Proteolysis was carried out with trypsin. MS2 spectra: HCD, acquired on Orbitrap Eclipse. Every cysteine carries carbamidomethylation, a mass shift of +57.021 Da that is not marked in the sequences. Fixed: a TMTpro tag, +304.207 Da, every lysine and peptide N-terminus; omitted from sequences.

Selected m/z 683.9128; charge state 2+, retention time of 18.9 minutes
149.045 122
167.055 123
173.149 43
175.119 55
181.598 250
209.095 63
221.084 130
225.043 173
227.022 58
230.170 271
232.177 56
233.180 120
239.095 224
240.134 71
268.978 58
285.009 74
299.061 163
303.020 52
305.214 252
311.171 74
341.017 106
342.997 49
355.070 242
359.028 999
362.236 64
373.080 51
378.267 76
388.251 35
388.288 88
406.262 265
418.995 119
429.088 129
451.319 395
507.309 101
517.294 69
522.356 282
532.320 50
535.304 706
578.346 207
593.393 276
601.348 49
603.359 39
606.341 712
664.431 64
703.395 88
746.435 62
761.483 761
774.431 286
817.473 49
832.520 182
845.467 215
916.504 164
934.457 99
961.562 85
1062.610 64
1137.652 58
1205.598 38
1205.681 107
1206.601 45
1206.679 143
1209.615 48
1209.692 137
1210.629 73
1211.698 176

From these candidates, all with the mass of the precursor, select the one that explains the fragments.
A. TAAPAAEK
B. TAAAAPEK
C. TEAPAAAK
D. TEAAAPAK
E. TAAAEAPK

C
Matched b and y ions per candidate: 4 for A, 4 for B, 14 for C, 10 for D and 4 for E.

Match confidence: 0.99
Ion assignments: y1 (451.319), y2 (522.356), y3 (593.393), y4 (664.431), y5 (761.483), y6 (832.520), y7 (961.562), b1 (406.262), b2 (535.304), b3 (606.341), b4 (703.395), b5 (774.431), b6 (845.467), b7 (916.504), b2-H2O (517.294), a1 (378.267), a2 (507.309), a3 (578.346), a5 (746.435), a6 (817.473), int(APA) (240.134), int(APAA) (311.171), intact tag (305.214)